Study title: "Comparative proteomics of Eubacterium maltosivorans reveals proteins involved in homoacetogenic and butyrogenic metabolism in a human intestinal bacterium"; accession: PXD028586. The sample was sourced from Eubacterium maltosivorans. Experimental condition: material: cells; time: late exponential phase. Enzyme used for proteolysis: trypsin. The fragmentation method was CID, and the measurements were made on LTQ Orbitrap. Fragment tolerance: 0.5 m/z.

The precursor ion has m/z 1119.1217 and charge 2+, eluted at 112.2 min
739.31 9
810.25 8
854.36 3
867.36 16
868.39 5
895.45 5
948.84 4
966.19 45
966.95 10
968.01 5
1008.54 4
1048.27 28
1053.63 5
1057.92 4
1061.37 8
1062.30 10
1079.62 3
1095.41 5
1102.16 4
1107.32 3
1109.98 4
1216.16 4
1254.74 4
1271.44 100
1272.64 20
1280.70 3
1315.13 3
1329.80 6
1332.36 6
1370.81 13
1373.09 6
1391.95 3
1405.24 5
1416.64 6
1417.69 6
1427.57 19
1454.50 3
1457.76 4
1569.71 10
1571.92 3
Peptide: IGDLAVVAAGVPLGVQGNTNMIK (probable)
Chemical formula: C98H169N27O30S | Bond coverage: 7 of 22 | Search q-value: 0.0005 | Protein match: Pyruvate kinase (pyk, A0A4P9C721) | Position in protein: 443-465 | Measured neutral mass: 2236.229 Da | Stretches of unproven order: G2-V7, P12-L13, G14-K23
Peak assignments:
1271.44	y12
966.19	b11
1272.64	y12 iso1
1427.57	y14
867.36	b10
1370.81	y13
1062.30	y22^2
1569.71	y16
739.31	b8
1061.37	y10
810.25	b9
868.39	b10 iso1
1109.98	precursor-H2O^2